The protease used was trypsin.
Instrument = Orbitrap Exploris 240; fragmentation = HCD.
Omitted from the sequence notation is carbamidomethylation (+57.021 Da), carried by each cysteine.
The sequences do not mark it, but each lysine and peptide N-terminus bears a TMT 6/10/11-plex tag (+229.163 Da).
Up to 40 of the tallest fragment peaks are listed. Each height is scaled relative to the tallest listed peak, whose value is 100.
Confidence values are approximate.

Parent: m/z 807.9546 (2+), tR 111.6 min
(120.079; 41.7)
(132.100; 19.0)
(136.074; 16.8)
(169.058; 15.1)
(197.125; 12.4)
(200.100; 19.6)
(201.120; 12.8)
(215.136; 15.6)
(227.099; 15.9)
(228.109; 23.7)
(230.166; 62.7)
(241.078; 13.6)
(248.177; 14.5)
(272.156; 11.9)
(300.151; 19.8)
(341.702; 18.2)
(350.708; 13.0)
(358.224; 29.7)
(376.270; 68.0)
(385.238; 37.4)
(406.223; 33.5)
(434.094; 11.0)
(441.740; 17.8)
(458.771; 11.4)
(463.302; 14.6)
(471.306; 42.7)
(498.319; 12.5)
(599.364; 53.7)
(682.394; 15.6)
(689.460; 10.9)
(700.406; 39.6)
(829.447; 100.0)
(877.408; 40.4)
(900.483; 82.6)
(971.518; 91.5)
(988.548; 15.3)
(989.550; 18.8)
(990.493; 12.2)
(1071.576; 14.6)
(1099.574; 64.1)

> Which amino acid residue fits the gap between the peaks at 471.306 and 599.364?
The match is glutamine (Q): gap 128.058, residue mass 128.059.

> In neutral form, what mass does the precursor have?
(m/z − 1.00728) × 2 = 1613.895 Da.

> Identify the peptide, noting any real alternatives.
QIQTEAAQLLTGL
Match probability: 0.99

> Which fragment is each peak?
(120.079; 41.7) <n/a>
(132.100; 19.0) <y1>
(136.074; 16.8) <n/a>
(169.058; 15.1) <n/a>
(197.125; 12.4) <int(LT-H2O)>
(200.100; 19.6) <int(AQ)>
(201.120; 12.8) <n/a>
(215.136; 15.6) <int(LT)>
(227.099; 15.9) <n/a>
(228.109; 23.7) <n/a>
(230.166; 62.7) <whole tag>
(241.078; 13.6) <n/a>
(248.177; 14.5) <n/a>
(272.156; 11.9) <y3-H2O>
(300.151; 19.8) <n/a>
(341.702; 18.2) <n/a>
(350.708; 13.0) <n/a>
(358.224; 29.7) <b1>
(376.270; 68.0) <n/a>
(385.238; 37.4) <y4-H2O>
(406.223; 33.5) <n/a>
(434.094; 11.0) <n/a>
(441.740; 17.8) <n/a>
(458.771; 11.4) <n/a>
(463.302; 14.6) <n/a>
(471.306; 42.7) <b2>
(498.319; 12.5) <y5-H2O>
(599.364; 53.7) <b3>
(682.394; 15.6) <b4-H2O>
(689.460; 10.9) <n/a>
(700.406; 39.6) <b4>
(829.447; 100.0) <b5>
(877.408; 40.4) <n/a>
(900.483; 82.6) <b6>
(971.518; 91.5) <b7>
(988.548; 15.3) <n/a>
(989.550; 18.8) <n/a>
(990.493; 12.2) <n/a>
(1071.576; 14.6) <a8>
(1099.574; 64.1) <b8>